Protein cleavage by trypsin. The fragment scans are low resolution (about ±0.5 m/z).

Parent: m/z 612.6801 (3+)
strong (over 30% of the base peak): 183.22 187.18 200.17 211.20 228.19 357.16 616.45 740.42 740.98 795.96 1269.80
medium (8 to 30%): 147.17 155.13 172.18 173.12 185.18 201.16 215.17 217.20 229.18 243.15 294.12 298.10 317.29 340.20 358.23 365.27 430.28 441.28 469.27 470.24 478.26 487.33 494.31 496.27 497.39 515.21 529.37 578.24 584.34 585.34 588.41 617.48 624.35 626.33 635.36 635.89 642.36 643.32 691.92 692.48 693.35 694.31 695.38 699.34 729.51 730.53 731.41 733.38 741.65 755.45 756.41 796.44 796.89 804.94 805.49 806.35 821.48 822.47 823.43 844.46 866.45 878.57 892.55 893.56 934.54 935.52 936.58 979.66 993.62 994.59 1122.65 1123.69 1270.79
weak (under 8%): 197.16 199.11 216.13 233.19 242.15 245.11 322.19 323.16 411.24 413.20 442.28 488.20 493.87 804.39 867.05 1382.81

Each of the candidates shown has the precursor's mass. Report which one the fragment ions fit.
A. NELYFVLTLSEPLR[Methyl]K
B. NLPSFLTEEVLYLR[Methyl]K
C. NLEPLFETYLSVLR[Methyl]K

C: NLEPLFETYLSVLR[Methyl]K. A count of matched b and y ions gives 8 for A, 9 for B and 20 for C.

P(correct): 90%
What each peak is:
m/z 147.17: y1
m/z 317.29: y2
m/z 430.28: y3
m/z 529.37: y4
m/z 616.45: y5
m/z 729.51: y6
m/z 365.27: y6²⁺
m/z 892.55: y7
m/z 993.62: y8
m/z 497.39: y8²⁺
m/z 1122.65: y9
m/z 1269.80: y10
m/z 635.36: y10²⁺
m/z 1382.81: y11
m/z 691.92: y11²⁺
m/z 740.42: y12²⁺
m/z 804.94: y13²⁺
m/z 228.19: b2
m/z 357.16: b3
m/z 795.96: y13-H2O²⁺
m/z 211.20: b2-NH3
m/z 340.20: b3-NH3
m/z 200.17: a2
m/z 617.48: y5 isotope
m/z 730.53: y6 isotope
m/z 893.56: y7 isotope
m/z 994.59: y8 isotope
m/z 1123.69: y9 isotope
m/z 1270.79: y10 isotope